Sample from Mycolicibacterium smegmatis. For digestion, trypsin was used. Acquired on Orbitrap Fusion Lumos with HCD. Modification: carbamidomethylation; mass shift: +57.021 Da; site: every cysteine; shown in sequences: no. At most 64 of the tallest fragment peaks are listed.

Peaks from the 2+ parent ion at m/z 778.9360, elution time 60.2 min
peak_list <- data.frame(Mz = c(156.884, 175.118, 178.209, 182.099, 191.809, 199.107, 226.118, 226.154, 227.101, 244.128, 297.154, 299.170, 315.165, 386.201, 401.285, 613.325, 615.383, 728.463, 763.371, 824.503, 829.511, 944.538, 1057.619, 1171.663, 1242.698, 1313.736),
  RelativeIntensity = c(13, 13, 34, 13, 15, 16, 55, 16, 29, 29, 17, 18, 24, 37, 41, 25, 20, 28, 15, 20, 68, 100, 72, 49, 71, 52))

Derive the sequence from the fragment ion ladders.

The uncharged mass of the precursor at m/z 778.9360 (2+) is 1555.857 Da.

The y-ion series, read from the C-terminus, with a start of 19.018 (water plus a proton):
y1 175.118: +156.100 = R
y3 401.285: +226.167 = a gap consistent with L/I + L/I
y5 615.383: +214.098 = a gap, perhaps D + V
y6 728.463: +113.080 = L/I
y7 829.511: +101.048 = T
y8 944.538: +115.027 = D
y9 1057.619: +113.081 = L/I
y10 1171.663: +114.044 = N
y11 1242.698: +71.035 = A
y12 1313.736: +71.038 = A
How far from the last y ion to MH+? 243.13 = a gap, perhaps D + K, or R + S

The b ladder begins at 1.007 (a proton) and is read from the N-terminus:
b2 244.128: +243.121 = a gap, perhaps D + K, or G + W, or R + S
b3 315.165: +71.037 = A
b4 386.201: +71.036 = A
b6 613.325: +227.124 = a gap, perhaps A + R, or L/I + N, or Q + V

Sequence with mass gaps: <gap 243.121>AANLDTL<gap 214.098><gap 226.167>R. I and L are not distinguished.

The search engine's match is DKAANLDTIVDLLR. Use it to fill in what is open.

243.121 Da is DK, whose residues add up to 243.122.
214.098 Da is VD, whose residues add up to 214.095.
226.167 Da is LL, whose residues add up to 226.168.
Peptide mass: 1555.857 Da (calculated).

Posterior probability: 0.99
Peak labels: 175.118 -> y1 | 226.118 -> b2-H2O | 227.101 -> b2-NH3 | 244.128 -> b2 | 297.154 -> b3-H2O | 299.170 -> ANL internal | 315.165 -> b3 | 386.201 -> b4 | 401.285 -> y3 | 613.325 -> b6 | 615.383 -> y5 | 728.463 -> y6 | 829.511 -> y7 | 944.538 -> y8 | 1057.619 -> y9 | 1171.663 -> y10 | 1242.698 -> y11 | 1313.736 -> y12